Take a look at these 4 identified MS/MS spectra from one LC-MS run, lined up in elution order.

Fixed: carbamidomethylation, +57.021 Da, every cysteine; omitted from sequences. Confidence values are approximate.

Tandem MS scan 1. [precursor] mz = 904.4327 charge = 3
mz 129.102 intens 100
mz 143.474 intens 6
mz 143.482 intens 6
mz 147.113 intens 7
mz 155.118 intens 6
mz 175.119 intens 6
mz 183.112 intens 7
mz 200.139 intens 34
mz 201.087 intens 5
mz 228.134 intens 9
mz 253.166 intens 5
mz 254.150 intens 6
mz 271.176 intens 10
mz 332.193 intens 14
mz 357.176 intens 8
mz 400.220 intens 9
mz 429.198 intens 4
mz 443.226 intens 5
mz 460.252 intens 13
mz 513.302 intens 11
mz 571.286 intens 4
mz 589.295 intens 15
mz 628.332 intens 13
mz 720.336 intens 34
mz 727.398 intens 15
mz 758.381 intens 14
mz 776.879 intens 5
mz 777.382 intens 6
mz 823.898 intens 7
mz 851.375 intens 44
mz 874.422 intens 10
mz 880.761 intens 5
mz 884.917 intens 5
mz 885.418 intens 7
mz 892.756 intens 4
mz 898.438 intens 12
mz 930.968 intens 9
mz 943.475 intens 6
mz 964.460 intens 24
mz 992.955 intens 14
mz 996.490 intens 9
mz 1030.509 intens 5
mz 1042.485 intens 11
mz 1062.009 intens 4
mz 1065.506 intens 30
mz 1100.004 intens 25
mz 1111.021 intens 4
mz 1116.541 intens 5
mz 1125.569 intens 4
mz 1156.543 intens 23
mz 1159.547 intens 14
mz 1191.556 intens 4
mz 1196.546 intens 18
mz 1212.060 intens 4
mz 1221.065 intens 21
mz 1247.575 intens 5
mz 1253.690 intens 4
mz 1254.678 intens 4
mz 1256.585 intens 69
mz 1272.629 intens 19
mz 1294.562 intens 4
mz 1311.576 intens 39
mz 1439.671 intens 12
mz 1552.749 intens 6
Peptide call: AKAELDVSESELKDMTIMMEQGQK
ID confidence: secure
Peak assignments:
mz 129.102 intens 100 y1-H2O
mz 143.474 intens 6 ?
mz 143.482 intens 6 ?
mz 147.113 intens 7 y1
mz 155.118 intens 6 ?
mz 175.119 intens 6 ?
mz 183.112 intens 7 b2-NH3
mz 200.139 intens 34 b2
mz 201.087 intens 5 internal AE
mz 228.134 intens 9 ?
mz 253.166 intens 5 b3-H2O
mz 254.150 intens 6 b3-NH3
mz 271.176 intens 10 b3
mz 332.193 intens 14 y3
mz 357.176 intens 8 ?
mz 400.220 intens 9 b4
mz 429.198 intens 4 internal AELD
mz 443.226 intens 5 y4-NH3
mz 460.252 intens 13 y4
mz 513.302 intens 11 b5
mz 571.286 intens 4 y5-H2O
mz 589.295 intens 15 y5
mz 628.332 intens 13 b6
mz 720.336 intens 34 y6
mz 727.398 intens 15 b7
mz 758.381 intens 14 b14++
mz 776.879 intens 5 y13++
mz 777.382 intens 6 y13++ isotope
mz 823.898 intens 7 b15++
mz 851.375 intens 44 y7
mz 874.422 intens 10 b16++
mz 880.761 intens 5 y23+++
mz 884.917 intens 5 y15++
mz 885.418 intens 7 y15++ isotope
mz 892.756 intens 4 ?
mz 898.438 intens 12 precursor-H2O+++
mz 930.968 intens 9 b17++
mz 943.475 intens 6 b9
mz 964.460 intens 24 y8
mz 992.955 intens 14 y17++
mz 996.490 intens 9 b18++
mz 1030.509 intens 5 b10
mz 1042.485 intens 11 y18++
mz 1062.009 intens 4 b19++
mz 1065.506 intens 30 y9
mz 1100.004 intens 25 y19++
mz 1111.021 intens 4 ?
mz 1116.541 intens 5 ?
mz 1125.569 intens 4 ?
mz 1156.543 intens 23 y20++
mz 1159.547 intens 14 b11
mz 1191.556 intens 4 ?
mz 1196.546 intens 18 y10
mz 1212.060 intens 4 y21-H2O++
mz 1221.065 intens 21 y21++
mz 1247.575 intens 5 y22-H2O++
mz 1253.690 intens 4 ?
mz 1254.678 intens 4 ?
mz 1256.585 intens 69 y22++
mz 1272.629 intens 19 b12
mz 1294.562 intens 4 ?
mz 1311.576 intens 39 y11
mz 1439.671 intens 12 y12
mz 1552.749 intens 6 y13

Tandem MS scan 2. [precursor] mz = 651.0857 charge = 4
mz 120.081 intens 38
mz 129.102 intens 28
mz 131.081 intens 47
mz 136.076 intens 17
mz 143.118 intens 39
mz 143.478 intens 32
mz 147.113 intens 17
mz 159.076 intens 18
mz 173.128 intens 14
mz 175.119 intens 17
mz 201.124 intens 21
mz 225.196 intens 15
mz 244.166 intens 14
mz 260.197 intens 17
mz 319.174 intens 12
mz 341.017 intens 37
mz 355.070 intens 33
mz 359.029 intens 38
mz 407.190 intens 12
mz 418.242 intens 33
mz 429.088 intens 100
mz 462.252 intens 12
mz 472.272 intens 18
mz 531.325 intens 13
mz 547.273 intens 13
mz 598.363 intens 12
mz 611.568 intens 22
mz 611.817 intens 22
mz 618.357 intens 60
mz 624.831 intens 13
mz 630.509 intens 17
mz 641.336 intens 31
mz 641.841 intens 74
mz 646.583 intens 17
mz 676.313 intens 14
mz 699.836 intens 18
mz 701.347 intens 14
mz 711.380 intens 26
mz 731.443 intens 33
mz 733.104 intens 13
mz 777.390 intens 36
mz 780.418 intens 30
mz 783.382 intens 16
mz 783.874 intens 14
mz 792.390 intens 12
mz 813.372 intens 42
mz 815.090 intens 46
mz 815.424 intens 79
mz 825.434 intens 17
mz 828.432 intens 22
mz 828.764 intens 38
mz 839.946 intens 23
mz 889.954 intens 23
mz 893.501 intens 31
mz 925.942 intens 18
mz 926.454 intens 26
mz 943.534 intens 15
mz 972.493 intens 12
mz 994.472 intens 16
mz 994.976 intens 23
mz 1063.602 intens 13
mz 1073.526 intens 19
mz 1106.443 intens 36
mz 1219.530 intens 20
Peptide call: SALTKIHGDLESYIFLHELDGDK
ID confidence: secure
Peak assignments:
mz 120.081 intens 38 F immonium
mz 129.102 intens 28 y1-H2O
mz 131.081 intens 47 a2
mz 136.076 intens 17 Y immonium
mz 143.118 intens 39 ?
mz 143.478 intens 32 ?
mz 147.113 intens 17 y1
mz 159.076 intens 18 b2
mz 173.128 intens 14 ?
mz 175.119 intens 17 ?
mz 201.124 intens 21 ?
mz 225.196 intens 15 ?
mz 244.166 intens 14 a3
mz 260.197 intens 17 ?
mz 319.174 intens 12 ?
mz 341.017 intens 37 ?
mz 355.070 intens 33 ?
mz 359.029 intens 38 ?
mz 407.190 intens 12 y7++
mz 418.242 intens 33 ?
mz 429.088 intens 100 ?
mz 462.252 intens 12 b9++
mz 472.272 intens 18 ?
mz 531.325 intens 13 ?
mz 547.273 intens 13 y5
mz 598.363 intens 12 ?
mz 611.568 intens 22 y21++++
mz 611.817 intens 22 y21++++ isotope
mz 618.357 intens 60 ?
mz 624.831 intens 13 ?
mz 630.509 intens 17 ?
mz 641.336 intens 31 ?
mz 641.841 intens 74 ?
mz 646.583 intens 17 precursor-H2O++++
mz 676.313 intens 14 y6
mz 699.836 intens 18 ?
mz 701.347 intens 14 ?
mz 711.380 intens 26 ?
mz 731.443 intens 33 ?
mz 733.104 intens 13 ?
mz 777.390 intens 36 y20+++
mz 780.418 intens 30 ?
mz 783.382 intens 16 y13++
mz 783.874 intens 14 ?
mz 792.390 intens 12 ?
mz 813.372 intens 42 y7
mz 815.090 intens 46 y21+++
mz 815.424 intens 79 y21+++ isotope
mz 825.434 intens 17 ?
mz 828.432 intens 22 ?
mz 828.764 intens 38 ?
mz 839.946 intens 23 ?
mz 889.954 intens 23 ?
mz 893.501 intens 31 ?
mz 925.942 intens 18 y16++
mz 926.454 intens 26 y8
mz 943.534 intens 15 ?
mz 972.493 intens 12 ?
mz 994.472 intens 16 y17++
mz 994.976 intens 23 y17++ isotope
mz 1063.602 intens 13 ?
mz 1073.526 intens 19 y9
mz 1106.443 intens 36 ?
mz 1219.530 intens 20 ?

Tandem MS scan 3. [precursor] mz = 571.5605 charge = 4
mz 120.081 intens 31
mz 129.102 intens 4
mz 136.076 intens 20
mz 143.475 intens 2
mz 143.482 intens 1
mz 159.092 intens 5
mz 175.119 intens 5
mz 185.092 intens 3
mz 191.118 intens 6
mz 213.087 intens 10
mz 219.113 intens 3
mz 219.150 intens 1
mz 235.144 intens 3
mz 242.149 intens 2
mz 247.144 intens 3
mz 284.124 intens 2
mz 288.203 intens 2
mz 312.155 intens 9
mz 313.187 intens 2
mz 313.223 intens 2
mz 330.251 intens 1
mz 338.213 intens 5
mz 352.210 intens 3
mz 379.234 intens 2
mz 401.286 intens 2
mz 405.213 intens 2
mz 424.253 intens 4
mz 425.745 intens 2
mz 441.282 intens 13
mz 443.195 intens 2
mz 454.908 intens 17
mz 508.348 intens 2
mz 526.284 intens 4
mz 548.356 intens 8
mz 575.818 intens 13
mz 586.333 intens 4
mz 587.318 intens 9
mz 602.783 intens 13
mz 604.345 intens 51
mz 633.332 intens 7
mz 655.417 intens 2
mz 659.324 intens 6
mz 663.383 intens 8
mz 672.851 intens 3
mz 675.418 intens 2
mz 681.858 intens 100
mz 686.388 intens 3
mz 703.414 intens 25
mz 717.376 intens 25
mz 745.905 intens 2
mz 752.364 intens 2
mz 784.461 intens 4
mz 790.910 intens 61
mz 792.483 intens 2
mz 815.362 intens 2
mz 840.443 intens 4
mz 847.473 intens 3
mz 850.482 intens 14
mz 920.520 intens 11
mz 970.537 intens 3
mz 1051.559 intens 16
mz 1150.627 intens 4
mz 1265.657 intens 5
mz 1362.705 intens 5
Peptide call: KAIQYVFAPDVMEKDFLLR
ID confidence: secure
Peak assignments:
mz 120.081 intens 31 F immonium
mz 129.102 intens 4 ?
mz 136.076 intens 20 Y immonium
mz 143.475 intens 2 ?
mz 143.482 intens 1 ?
mz 159.092 intens 5 ?
mz 175.119 intens 5 y1
mz 185.092 intens 3 internal PD-CO
mz 191.118 intens 6 internal FA-CO
mz 213.087 intens 10 internal PD
mz 219.113 intens 3 internal FA
mz 219.150 intens 1 internal VF-CO
mz 235.144 intens 3 ?
mz 242.149 intens 2 internal IQ
mz 247.144 intens 3 internal VF
mz 284.124 intens 2 internal APD
mz 288.203 intens 2 y2
mz 312.155 intens 9 internal PDV
mz 313.187 intens 2 internal AIQ
mz 313.223 intens 2 b3
mz 330.251 intens 1 ?
mz 338.213 intens 5 ?
mz 352.210 intens 3 b6++
mz 379.234 intens 2 ?
mz 401.286 intens 2 y3
mz 405.213 intens 2 internal IQY
mz 424.253 intens 4 b4-NH3
mz 425.745 intens 2 b7++
mz 441.282 intens 13 b4
mz 443.195 intens 2 internal PDVM
mz 454.908 intens 17 y11+++
mz 508.348 intens 2 ?
mz 526.284 intens 4 y8++
mz 548.356 intens 8 y4
mz 575.818 intens 13 y9++
mz 586.333 intens 4 b5-H2O
mz 587.318 intens 9 b5-NH3
mz 602.783 intens 13 ?
mz 604.345 intens 51 b5
mz 633.332 intens 7 y10++
mz 655.417 intens 2 ?
mz 659.324 intens 6 ?
mz 663.383 intens 8 y5
mz 672.851 intens 3 y11-H2O++
mz 675.418 intens 2 a6
mz 681.858 intens 100 y11++
mz 686.388 intens 3 b6-NH3
mz 703.414 intens 25 b6
mz 717.376 intens 25 y12++
mz 745.905 intens 2 ?
mz 752.364 intens 2 ?
mz 784.461 intens 4 ?
mz 790.910 intens 61 y13++
mz 792.483 intens 2 ?
mz 815.362 intens 2 ?
mz 840.443 intens 4 y14++
mz 847.473 intens 3 ?
mz 850.482 intens 14 b7
mz 920.520 intens 11 y7
mz 970.537 intens 3 ?
mz 1051.559 intens 16 y8
mz 1150.627 intens 4 y9
mz 1265.657 intens 5 y10
mz 1362.705 intens 5 y11

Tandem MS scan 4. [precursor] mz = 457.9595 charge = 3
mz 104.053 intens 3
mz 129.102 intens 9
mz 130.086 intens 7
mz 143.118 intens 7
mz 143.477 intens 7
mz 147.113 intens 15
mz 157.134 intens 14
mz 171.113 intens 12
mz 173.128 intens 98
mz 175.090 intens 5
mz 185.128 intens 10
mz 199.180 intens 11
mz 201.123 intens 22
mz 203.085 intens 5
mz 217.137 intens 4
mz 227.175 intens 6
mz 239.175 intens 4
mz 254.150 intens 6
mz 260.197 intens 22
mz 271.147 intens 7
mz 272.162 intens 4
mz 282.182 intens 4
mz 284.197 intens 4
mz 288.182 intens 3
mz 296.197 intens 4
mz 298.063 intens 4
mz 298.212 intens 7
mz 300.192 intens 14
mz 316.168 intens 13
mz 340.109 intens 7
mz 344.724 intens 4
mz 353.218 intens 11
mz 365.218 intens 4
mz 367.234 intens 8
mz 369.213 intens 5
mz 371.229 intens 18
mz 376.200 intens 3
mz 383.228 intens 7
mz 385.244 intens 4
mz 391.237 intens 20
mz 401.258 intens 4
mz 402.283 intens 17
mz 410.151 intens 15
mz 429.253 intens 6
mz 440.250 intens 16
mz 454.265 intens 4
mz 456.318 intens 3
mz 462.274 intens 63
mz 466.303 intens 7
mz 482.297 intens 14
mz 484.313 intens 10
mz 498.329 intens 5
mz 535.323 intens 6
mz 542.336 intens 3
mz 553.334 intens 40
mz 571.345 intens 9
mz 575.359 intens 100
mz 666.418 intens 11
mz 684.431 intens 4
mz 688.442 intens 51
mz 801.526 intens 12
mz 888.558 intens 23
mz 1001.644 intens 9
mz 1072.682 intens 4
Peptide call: SLVALSLILAMLK
ID confidence: secure
Peak assignments:
mz 104.053 intens 3 M immonium
mz 129.102 intens 9 y1-H2O
mz 130.086 intens 7 y1-NH3
mz 143.118 intens 7 internal VA-CO
mz 143.477 intens 7 ?
mz 147.113 intens 15 y1
mz 157.134 intens 14 internal AL-CO
mz 171.113 intens 12 internal VA
mz 173.128 intens 98 a2
mz 175.090 intens 5 internal AM-CO
mz 185.128 intens 10 internal AL
mz 199.180 intens 11 internal LI-CO
mz 201.123 intens 22 b2
mz 203.085 intens 5 internal AM
mz 217.137 intens 4 ?
mz 227.175 intens 6 internal LI
mz 239.175 intens 4 ?
mz 254.150 intens 6 internal ALS-H2O
mz 260.197 intens 22 y2
mz 271.147 intens 7 ?
mz 272.162 intens 4 internal ALS
mz 282.182 intens 4 b3-H2O
mz 284.197 intens 4 internal LVA
mz 288.182 intens 3 y5++
mz 296.197 intens 4 ?
mz 298.063 intens 4 ?
mz 298.212 intens 7 internal ILA
mz 300.192 intens 14 b3
mz 316.168 intens 13 internal LAM
mz 340.109 intens 7 ?
mz 344.724 intens 4 y6++
mz 353.218 intens 11 b4-H2O
mz 365.218 intens 4 ?
mz 367.234 intens 8 ?
mz 369.213 intens 5 ?
mz 371.229 intens 18 b4
mz 376.200 intens 3 ?
mz 383.228 intens 7 ?
mz 385.244 intens 4 internal ALSL
mz 391.237 intens 20 y3
mz 401.258 intens 4 ?
mz 402.283 intens 17 ?
mz 410.151 intens 15 ?
mz 429.253 intens 6 internal ILAM
mz 440.250 intens 16 ?
mz 454.265 intens 4 ?
mz 456.318 intens 3 a5
mz 462.274 intens 63 y4
mz 466.303 intens 7 b5-H2O
mz 482.297 intens 14 ?
mz 484.313 intens 10 b5
mz 498.329 intens 5 ?
mz 535.323 intens 6 ?
mz 542.336 intens 3 ?
mz 553.334 intens 40 b6-H2O
mz 571.345 intens 9 b6
mz 575.359 intens 100 y5
mz 666.418 intens 11 b7-H2O
mz 684.431 intens 4 b7
mz 688.442 intens 51 y6
mz 801.526 intens 12 y7
mz 888.558 intens 23 y8
mz 1001.644 intens 9 y9
mz 1072.682 intens 4 y10

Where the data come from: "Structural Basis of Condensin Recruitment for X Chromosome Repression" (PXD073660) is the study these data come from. Sample organism: Caenorhabditis elegans. Sample conditions: treatment: BS3 cross-linking; dose: 0.5 mM BS3; extract: in-gel trypsin digest of cross-linked bands. Enzyme: trypsin. Run on Orbitrap Ascend.